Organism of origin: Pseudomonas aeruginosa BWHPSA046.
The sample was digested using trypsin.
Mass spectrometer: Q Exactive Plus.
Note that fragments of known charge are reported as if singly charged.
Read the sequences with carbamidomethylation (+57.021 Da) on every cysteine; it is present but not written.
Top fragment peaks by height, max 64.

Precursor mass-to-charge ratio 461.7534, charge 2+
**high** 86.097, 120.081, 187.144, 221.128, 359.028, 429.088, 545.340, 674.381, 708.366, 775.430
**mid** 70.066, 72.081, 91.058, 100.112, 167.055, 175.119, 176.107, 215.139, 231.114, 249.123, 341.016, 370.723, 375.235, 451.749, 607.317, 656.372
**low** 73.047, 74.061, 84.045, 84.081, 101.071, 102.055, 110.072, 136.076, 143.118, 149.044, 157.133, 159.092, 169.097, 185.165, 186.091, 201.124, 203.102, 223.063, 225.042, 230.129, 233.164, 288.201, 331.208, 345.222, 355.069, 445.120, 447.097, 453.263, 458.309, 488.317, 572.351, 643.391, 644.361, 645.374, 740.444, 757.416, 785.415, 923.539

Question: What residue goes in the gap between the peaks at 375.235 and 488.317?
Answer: The two peaks differ by 113.082; this matches leucine or isoleucine (L/I), residue mass 113.084.

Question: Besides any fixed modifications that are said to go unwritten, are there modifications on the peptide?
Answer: No, there is none to report.

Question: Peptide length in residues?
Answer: The peptide has 8 residues.

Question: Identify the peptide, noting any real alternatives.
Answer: FTEGLSIR, 99%

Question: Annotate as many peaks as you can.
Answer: 120.08 [immonium F], 674.38 [y6], 545.34 [y5], 221.13 [a2], 86.10 [immonium L/I], 775.43 [y7], 175.12 [y1], 231.11 [b2-H2O], 249.12 [b2], 375.24 [y3], 656.37 [y6-H2O], 74.06 [immonium T], 488.32 [y4], 84.05 [immonium E-H2O], 102.06 [immonium E], 757.42 [y7-H2O], 288.20 [y2]